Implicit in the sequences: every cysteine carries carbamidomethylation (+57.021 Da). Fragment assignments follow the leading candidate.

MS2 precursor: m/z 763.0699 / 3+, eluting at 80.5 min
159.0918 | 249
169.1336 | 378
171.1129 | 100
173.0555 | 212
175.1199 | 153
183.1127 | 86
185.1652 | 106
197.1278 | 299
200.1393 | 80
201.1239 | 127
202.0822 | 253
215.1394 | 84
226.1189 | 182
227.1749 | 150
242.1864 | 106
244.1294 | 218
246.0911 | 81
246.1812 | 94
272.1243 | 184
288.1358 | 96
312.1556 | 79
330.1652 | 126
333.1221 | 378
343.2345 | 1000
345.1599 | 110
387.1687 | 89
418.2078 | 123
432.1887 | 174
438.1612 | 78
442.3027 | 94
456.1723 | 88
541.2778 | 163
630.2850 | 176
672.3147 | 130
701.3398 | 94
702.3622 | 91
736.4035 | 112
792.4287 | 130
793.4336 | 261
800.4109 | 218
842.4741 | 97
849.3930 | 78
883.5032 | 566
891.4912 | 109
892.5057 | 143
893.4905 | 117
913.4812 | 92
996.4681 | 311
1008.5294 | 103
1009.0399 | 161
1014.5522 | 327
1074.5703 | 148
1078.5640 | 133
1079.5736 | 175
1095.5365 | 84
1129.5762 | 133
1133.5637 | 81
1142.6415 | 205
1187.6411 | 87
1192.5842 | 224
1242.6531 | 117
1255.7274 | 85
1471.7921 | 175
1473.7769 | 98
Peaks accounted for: 246.1812 y2 +VK, 343.2345 y3 +P, 442.3027 y4 +V, 883.5032 y8, 1014.5522 y9 +M, 1142.6415 y10 +K, 1255.7274 y11 +I, 1471.7921 y13 +SE, 736.4035 y13++, 842.4741 y15++ +VI, 1008.5294 y18++ +SNM, 173.0555 b2 +DG, 272.1243 b3 +V, 456.1723 b5-NH3, 244.1294 a3, 312.1556 int ISE-H2O, 330.1652 int ISE, 333.1221 int SNM, 345.1599 int NMV, 387.1687 int MPTG, 432.1887 int VSNM, 541.2778 int PTGWV, 159.0918 W immonium, 1009.0399 y18++ iso1
Best match: DGVSNMVISEIKMPTGWVPVK (0.90)
Modifications: none
Theoretical neutral mass: 2286.1752 Da
Precursor error: +5.5 ppm
Intensity explained: 47%
Backbone bonds with an ion: 11 of 20
Protein: Uncharacterized protein (DPMN_108189, A0A9D4QKP6)
Protein positions: 733-753
Taxon: Dreissena polymorpha

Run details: Sample from Dreissena polymorpha. Enzyme: trypsin. These spectra were measured on Q Exactive.